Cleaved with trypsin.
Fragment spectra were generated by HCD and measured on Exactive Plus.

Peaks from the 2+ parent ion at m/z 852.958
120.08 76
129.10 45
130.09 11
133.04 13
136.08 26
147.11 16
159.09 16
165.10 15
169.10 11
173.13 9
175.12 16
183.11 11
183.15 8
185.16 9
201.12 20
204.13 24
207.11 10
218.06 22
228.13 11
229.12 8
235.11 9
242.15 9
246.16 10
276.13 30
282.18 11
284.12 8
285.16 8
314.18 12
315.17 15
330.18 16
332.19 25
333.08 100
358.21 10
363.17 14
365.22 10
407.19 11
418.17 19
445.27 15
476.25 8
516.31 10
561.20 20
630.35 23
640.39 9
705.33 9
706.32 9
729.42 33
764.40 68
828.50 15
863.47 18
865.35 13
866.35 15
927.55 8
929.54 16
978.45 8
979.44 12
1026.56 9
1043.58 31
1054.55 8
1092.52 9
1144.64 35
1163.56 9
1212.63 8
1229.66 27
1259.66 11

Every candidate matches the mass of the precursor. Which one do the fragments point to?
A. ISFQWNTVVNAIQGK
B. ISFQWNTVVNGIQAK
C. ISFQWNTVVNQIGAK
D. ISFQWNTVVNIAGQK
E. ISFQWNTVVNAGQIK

Option A.

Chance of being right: 99%
Fragment matches: y1 at 147.11, y2 at 204.13, y3 at 332.19, y4 at 445.27, y5 at 516.31, y6 at 630.35, y7 at 729.42, y7^2 at 365.22, y8 at 828.50, y9 at 929.54, y10 at 1043.58, y11 at 1229.66, b2 at 201.12, b4 at 476.25, y1-H2O at 129.10, y1-NH3 at 130.09, y3-H2O at 314.18, y3-NH3 at 315.17, y10-NH3 at 1026.56, y11-NH3 at 1212.63, b2-H2O at 183.11, b3-H2O at 330.18, a2 at 173.13, int VNA at 285.16, int SFQ at 363.17, imm. F at 120.08, imm. W at 159.09
Likely also present: C[+57.0215]GDIDPAIVPFLMEK (2+, m/z 852.92): b2 at 218.06, b3 at 333.08, y3 at 407.19, b5 at 561.20, y6 at 764.40, y7 at 863.47, y10 at 1144.64, y11 at 1259.66